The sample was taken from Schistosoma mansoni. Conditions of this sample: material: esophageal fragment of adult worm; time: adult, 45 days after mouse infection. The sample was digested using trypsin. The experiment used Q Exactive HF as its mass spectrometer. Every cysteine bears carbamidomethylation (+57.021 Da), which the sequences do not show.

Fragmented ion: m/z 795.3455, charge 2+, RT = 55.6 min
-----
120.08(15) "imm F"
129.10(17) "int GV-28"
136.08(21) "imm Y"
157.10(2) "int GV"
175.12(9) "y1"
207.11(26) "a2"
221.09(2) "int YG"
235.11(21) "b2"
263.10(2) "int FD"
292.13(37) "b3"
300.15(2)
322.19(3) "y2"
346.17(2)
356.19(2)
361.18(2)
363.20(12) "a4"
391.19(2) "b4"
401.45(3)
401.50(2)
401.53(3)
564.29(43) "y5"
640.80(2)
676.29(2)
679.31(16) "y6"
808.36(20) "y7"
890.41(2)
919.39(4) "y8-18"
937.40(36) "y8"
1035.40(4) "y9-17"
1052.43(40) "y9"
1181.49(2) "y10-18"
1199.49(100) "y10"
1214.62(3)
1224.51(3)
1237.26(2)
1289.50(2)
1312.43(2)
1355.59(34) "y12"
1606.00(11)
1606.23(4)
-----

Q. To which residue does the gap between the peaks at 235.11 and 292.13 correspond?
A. Subtraction gives 57.02, which matches the residue mass of glycine (G) (57.02).

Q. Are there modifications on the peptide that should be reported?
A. Nope.

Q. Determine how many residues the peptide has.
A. The peptide is 14 residues long.

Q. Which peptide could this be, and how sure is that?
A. {"AYGVFDEEDGNAFR": "99%"}

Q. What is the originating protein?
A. Thioredoxin peroxidase (TPx-1, O97161), residues 111 to 124 (shared; other genes: 1).

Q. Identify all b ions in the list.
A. b2, b3 and b4.

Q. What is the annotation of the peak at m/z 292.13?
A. That peak, m/z 292.13, is b3: the first 3 residues (AYG), charge 1+.

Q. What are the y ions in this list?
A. y1, y2, y5, y6, y7, y8, y9, y10 and y12.